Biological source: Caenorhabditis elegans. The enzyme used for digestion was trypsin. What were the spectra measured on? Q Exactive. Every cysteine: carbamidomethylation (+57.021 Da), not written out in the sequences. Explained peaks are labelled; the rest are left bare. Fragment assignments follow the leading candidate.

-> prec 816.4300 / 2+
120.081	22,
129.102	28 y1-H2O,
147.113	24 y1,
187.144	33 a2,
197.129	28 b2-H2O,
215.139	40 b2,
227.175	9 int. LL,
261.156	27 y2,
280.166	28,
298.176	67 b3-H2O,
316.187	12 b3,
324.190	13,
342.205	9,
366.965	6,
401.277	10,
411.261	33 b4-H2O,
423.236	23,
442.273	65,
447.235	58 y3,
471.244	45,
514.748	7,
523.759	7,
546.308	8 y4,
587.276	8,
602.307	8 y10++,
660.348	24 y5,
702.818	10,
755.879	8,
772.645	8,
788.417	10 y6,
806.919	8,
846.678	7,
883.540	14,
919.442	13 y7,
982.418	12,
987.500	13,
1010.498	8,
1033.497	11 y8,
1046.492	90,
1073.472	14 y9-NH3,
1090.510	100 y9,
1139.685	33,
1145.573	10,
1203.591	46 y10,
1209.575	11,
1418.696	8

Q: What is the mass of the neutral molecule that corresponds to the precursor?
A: Using (m/z − 1.00728) × 2, the mass is 1630.845 Da.

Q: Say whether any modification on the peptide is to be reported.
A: No modifications to list.

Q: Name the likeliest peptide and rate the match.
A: LTTLLGNMQNVWNK
P(correct): 0.99

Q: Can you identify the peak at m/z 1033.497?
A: Assignment for m/z 1033.497: y8, i.e. the last 8 residues (NMQNVWNK), charge 1+.

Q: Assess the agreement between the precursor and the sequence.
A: Error in ppm: -2.9 (calculated m/z 816.4323).